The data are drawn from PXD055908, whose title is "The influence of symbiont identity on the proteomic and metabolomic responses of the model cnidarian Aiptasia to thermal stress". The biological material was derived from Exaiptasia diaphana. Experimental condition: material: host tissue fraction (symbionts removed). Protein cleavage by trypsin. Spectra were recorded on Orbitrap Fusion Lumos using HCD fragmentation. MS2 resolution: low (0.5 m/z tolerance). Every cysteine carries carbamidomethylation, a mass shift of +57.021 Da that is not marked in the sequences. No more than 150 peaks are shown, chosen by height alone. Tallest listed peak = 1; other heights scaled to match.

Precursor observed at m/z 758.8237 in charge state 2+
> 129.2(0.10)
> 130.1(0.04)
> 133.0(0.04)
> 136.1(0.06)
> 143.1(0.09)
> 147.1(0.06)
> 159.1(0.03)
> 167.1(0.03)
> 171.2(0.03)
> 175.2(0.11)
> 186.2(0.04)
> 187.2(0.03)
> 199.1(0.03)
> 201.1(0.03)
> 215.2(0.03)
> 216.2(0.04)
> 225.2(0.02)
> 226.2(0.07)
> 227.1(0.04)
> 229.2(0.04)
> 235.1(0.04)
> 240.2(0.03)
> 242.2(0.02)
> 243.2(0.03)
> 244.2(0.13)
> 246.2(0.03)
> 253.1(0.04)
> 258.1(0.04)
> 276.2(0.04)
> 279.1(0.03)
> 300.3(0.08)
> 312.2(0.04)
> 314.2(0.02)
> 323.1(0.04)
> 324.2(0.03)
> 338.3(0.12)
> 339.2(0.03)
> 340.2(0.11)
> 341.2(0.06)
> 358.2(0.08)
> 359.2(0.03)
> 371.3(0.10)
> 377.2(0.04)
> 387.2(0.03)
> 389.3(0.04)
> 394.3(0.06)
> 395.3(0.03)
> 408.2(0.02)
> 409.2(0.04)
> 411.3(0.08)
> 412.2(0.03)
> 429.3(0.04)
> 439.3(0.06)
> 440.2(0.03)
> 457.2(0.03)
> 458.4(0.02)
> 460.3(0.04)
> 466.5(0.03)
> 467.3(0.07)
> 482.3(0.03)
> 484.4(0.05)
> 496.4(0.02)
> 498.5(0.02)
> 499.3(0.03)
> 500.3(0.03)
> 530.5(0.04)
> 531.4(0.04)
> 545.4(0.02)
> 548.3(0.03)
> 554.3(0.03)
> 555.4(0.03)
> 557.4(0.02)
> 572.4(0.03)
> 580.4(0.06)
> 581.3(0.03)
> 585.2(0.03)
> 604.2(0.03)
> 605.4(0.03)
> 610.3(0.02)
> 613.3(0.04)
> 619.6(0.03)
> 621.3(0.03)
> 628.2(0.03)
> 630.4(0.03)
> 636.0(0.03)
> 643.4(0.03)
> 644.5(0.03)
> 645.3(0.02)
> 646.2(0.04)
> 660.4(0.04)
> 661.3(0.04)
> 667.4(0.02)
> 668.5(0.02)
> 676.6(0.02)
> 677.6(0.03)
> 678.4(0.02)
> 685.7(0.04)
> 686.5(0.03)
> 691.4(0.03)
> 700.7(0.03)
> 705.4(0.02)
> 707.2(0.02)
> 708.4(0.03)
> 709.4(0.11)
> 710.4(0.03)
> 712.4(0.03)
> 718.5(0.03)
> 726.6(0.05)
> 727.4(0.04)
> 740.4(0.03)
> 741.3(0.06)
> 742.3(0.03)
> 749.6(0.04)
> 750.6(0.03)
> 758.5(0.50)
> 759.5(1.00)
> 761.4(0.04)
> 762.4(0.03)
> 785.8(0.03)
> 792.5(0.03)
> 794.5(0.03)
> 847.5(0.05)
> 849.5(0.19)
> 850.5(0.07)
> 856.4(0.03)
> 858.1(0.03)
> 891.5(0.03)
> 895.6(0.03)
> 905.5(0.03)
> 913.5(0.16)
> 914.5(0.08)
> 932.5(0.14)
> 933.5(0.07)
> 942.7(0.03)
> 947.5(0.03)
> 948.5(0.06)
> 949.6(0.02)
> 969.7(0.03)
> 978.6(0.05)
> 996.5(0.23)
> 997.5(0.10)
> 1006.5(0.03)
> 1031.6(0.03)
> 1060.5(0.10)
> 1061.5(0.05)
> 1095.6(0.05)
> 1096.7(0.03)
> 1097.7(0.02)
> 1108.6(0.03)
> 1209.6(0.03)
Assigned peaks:
913.5 → y7
244.2 → b2
338.3 → y2
340.2 → b3-H2O
175.2 → y1
709.4 → y5
1060.5 → y8
914.5 → y7 iso1
358.2 → b3
467.3 → y3
226.2 → b2-H2O
439.3 → b4-H2O
136.1 → Imm-Y
580.4 → y4
1061.5 → y8 iso1
429.3 → a4
661.3 → b6
216.2 → a2
457.2 → b4
710.4 → y5 iso1
691.4 → y5-H2O
359.2 → b3 iso1
581.3 → y4 iso1
Peptide matches:
1) ENNVM(+15.99)GM(+15.99)ELEYR (0.99)
PTMs: oxidation on M5 and oxidation on M7; Mass error: -0.4 ppm; Intensity explained: 20%; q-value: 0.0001